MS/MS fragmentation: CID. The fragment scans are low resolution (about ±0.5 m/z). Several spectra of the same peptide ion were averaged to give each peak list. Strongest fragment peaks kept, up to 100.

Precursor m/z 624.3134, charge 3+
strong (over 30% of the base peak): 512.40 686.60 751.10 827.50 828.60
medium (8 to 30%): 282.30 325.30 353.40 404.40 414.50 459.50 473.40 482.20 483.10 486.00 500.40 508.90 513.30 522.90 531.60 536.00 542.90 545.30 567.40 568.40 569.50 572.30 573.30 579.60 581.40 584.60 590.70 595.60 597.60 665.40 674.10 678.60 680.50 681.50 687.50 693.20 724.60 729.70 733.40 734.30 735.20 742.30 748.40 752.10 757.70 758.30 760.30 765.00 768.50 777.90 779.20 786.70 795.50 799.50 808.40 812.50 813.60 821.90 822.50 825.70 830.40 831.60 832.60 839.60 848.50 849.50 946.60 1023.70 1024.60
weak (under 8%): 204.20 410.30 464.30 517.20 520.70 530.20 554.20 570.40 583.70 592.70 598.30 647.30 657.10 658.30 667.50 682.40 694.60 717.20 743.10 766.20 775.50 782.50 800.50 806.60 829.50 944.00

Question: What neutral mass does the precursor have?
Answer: Applying (m/z − 1.00728) × 3 yields 1869.918 Da.

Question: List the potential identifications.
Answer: EVAAEFSNPVM[+15.9949]LYSIGK 0.99

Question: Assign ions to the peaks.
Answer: 204.20 y(2); 404.40 y(4); 567.40 y(5); 680.50 y(6); 827.50 y(7); 414.50 y(7)^2; 1023.70 y(9); 512.40 y(9)^2; 569.50 y(10)^2; 686.60 y(12)^2; 751.10 y(13)^2; 786.70 y(14)^2; 821.90 y(15)^2; 500.40 b(5); 647.30 b(6); 848.50 b(8); 473.40 b(9)^2; 522.90 b(10)^2; 568.40 y(5) isotope; 828.60 y(7) isotope; 849.50 b(8) isotope; 1024.60 y(9) isotope

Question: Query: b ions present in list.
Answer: b5, b6, b8, b9 and b10.

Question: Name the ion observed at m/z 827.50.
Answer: m/z 827.50 = y(7); the last 7 residues (MLYSIGK), charge 1+.